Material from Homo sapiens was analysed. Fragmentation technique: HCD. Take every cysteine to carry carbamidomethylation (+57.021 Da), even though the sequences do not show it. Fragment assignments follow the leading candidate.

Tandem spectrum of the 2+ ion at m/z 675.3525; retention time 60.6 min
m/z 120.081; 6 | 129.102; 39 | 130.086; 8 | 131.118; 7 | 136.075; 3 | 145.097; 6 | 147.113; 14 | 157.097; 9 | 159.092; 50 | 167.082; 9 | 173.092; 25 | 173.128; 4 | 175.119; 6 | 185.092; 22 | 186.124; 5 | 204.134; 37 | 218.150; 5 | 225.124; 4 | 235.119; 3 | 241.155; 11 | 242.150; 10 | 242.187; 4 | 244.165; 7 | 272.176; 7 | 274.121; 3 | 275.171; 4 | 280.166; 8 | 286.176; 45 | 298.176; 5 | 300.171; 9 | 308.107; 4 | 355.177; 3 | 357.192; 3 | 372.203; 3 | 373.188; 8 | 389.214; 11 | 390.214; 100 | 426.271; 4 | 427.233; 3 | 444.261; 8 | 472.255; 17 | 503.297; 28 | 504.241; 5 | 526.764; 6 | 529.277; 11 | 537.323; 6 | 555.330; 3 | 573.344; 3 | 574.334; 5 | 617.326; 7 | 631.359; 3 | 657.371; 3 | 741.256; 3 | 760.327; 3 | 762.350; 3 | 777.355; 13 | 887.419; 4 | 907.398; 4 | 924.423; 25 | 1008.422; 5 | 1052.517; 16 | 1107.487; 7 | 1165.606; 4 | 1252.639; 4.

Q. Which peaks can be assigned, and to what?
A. 120.08 = imm(F) | 129.10 = y1-H2O | 130.09 = y1-NH3 | 147.11 = y1 | 157.10 = a2 | 167.08 = b2-H2O | 185.09 = b2 | 218.15 = y2 | 275.17 = y3 | 280.17 = b3-H2O | 298.18 = b3 | 389.21 = y4 | 426.27 = b4 | 504.24 = y5 | 526.76 = y9²⁺ | 555.33 = b5-H2O | 573.34 = b5 | 617.33 = y6 | 760.33 = y7-NH3 | 777.36 = y7 | 907.40 = y8-NH3 | 924.42 = y8 | 1052.52 = y9 | 1165.61 = y10 | 1252.64 = y11

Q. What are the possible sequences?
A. PSIKFCLDNGAK
How sure: high, 99%

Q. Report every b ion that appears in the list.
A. b2, b3, b4 and b5.

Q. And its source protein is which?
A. Phosphoglycerate kinase 1 (PGK1, P00558), residues 45 to 56.